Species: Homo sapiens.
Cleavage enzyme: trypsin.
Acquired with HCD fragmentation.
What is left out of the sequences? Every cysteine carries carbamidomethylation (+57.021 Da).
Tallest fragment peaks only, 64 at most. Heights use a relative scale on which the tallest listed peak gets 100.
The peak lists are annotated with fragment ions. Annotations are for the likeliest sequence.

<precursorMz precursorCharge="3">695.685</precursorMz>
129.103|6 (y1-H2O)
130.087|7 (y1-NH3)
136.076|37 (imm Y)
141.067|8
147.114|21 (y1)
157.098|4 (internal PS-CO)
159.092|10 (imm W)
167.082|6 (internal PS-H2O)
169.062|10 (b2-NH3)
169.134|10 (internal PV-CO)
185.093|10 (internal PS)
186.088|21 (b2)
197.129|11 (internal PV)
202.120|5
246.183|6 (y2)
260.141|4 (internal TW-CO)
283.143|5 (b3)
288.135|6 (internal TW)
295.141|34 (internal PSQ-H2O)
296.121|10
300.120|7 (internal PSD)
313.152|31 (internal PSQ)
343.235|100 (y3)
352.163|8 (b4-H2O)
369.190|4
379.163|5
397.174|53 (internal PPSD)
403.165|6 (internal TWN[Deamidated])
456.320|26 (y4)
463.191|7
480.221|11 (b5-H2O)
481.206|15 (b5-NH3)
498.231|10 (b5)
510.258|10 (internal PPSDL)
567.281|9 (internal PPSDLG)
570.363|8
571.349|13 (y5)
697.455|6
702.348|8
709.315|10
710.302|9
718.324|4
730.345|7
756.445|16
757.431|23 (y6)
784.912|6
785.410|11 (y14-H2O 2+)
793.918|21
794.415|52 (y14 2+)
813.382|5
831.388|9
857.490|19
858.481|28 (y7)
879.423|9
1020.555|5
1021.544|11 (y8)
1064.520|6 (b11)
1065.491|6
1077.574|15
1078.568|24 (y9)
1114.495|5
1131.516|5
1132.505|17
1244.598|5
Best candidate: ANPSQPPSDLGYTWN[Deamidated]IPVK - 99%
PTMs: deamidation on N15
Theoretical neutral mass: 2084.0215 Da
Intensity explained: 74%
Protein: Glutamyl aminopeptidase (ENPEP, Q07075)
Position in protein: 566-584
Precursor neutral mass: 2084.033 Da